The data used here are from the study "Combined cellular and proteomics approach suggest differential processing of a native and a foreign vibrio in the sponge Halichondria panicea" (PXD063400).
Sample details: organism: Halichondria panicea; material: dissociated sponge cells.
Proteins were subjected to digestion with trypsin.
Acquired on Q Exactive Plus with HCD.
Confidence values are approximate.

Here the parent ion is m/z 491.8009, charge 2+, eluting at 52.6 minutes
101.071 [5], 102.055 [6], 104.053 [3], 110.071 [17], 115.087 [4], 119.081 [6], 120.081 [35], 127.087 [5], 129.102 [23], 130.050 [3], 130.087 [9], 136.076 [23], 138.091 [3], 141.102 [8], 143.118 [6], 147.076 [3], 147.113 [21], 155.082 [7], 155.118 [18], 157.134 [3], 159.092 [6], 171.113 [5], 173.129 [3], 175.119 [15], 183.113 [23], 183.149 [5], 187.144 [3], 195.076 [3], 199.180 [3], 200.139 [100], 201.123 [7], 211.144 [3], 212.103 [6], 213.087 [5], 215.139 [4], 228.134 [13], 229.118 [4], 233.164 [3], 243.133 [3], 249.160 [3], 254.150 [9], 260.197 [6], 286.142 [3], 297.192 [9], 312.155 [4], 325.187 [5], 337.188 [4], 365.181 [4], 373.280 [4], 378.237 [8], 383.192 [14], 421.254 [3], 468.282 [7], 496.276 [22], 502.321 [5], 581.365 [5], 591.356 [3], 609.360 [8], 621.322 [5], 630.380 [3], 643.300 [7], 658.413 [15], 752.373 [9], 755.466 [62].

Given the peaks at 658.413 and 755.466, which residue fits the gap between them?
Delta = 97.053; match: proline (P) (residue mass 97.053).

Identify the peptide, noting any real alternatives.
#1 NLPGVELLK [99%]

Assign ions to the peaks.
200.139 a2
755.466 y7
129.102 y1-H2O
496.276 int. PGVEL
147.113 y1
658.413 y6
383.192 int. PGVE
228.134 b2
130.087 y1-NH3
297.192 a3
254.150 int. PGV
609.360 int. PGVELL
378.237 y7^2
201.123 int. VE-CO
155.082 int. PG
102.055 immonium E
260.197 y2
502.321 y4
127.087 int. PG-CO
183.149 int. LP-CO
325.187 b3
373.280 y3
215.139 int. EL-CO
365.181 b4-NH3
229.118 int. VE
211.144 int. LP
243.133 int. EL
286.142 int. GVE

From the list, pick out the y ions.
y1, y2, y3, y4, y6 and y7.

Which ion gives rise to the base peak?
m/z: 200.139 | Ion: a2 | Description: the first 2 residues (NL), charge 1+, minus CO

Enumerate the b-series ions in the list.
b2 and b3.